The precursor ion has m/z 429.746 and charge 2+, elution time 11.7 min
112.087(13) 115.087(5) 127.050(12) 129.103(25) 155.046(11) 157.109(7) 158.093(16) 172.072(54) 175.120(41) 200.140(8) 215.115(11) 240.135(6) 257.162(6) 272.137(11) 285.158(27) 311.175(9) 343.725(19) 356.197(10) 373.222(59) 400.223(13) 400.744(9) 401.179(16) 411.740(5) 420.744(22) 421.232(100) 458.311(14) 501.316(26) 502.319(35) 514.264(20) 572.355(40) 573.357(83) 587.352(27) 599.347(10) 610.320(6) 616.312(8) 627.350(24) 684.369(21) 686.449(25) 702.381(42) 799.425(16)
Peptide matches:
1. RLDELGR, probability 0.80
2. RDLELGR, probability 0.10
Neutral mass: 857.477 Da
Labelled peaks, taking the likeliest candidate:
112.087(13)[Imm-R-NH3] 115.087(5)[?] 127.050(12)[?] 129.103(25)[?] 155.046(11)[?] 157.109(7)[y1-H2O] 158.093(16)[y1-NH3] 172.072(54)[?] 175.120(41)[y1] 200.140(8)[?] 215.115(11)[y2-NH3] 240.135(6)[?] 257.162(6)[?] 272.137(11)[?] 285.158(27)[?] 311.175(9)[?] 343.725(19)[?] 356.197(10)[?] 373.222(59)[?] 400.223(13)[?] 400.744(9)[?] 401.179(16)[?] 411.740(5)[?] 420.744(22)[precursor-H2O++] 421.232(100)[precursor-NH3++] 458.311(14)[?] 501.316(26)[?] 502.319(35)[?] 514.264(20)[b4] 572.355(40)[?] 573.357(83)[?] 587.352(27)[?] 599.347(10)[?] 610.320(6)[b5-NH3] 616.312(8)[?] 627.350(24)[b5] 684.369(21)[b6] 686.449(25)[?] 702.381(42)[y6] 799.425(16)[?]

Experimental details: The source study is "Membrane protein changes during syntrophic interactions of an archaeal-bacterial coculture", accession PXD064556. Species listed for the study: Nitratidesulfovibrio vulgaris str. Hildenborough and Methanococcus maripaludis S2. Experimental condition: material: whole cells; medium: CCMA medium, anaerobic, 37 °C; time: stationary phase. The digestion used trypsin. Note that the data were acquired on Orbitrap Exploris 480 with HCD fragmentation.